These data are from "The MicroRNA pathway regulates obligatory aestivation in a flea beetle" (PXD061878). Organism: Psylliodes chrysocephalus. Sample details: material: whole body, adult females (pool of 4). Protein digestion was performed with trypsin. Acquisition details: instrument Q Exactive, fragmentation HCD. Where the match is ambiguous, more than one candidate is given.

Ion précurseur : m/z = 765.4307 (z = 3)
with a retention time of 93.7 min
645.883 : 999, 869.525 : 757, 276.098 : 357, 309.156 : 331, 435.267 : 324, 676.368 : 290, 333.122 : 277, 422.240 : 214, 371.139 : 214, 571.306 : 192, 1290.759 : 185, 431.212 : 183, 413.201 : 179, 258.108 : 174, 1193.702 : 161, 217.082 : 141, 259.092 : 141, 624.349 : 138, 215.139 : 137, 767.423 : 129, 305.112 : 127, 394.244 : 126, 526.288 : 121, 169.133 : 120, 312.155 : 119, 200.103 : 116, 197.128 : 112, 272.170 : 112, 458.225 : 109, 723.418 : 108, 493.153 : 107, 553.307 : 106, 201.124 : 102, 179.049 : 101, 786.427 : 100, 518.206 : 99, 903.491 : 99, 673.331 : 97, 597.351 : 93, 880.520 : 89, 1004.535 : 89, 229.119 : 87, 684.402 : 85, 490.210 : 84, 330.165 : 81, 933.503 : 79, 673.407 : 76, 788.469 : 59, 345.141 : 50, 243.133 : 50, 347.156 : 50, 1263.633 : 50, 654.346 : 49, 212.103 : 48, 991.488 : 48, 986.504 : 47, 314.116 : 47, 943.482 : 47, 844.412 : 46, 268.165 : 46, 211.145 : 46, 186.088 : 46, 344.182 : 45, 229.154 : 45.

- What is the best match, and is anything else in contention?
  DTLTLEIFAPPNIPVGLWAVK
Probability correct: 99%

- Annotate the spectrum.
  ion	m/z
y12++	645.883
y8+	869.525
int. PPN	309.156
y8++	435.267
int. PPNI	422.240
y12+	1290.759
b4+	431.212
b4-H2O+	413.201
y11+	1193.702
b2+	217.082
int. PVGLWA	624.349
int. TL	215.139
b5-H2O+	526.288
int. PV-CO	169.133
b3-H2O+	312.155
int. PV	197.128
b7+	786.427
b6+	673.331
y11++	597.351
b9+	1004.535
b3+	330.165
b8+	933.503
y6+	673.407
int. LE	243.133
int. PN	212.103
b9-H2O+	986.504
int. IP	211.145
int. TLE	344.182
y2-NH3+	229.154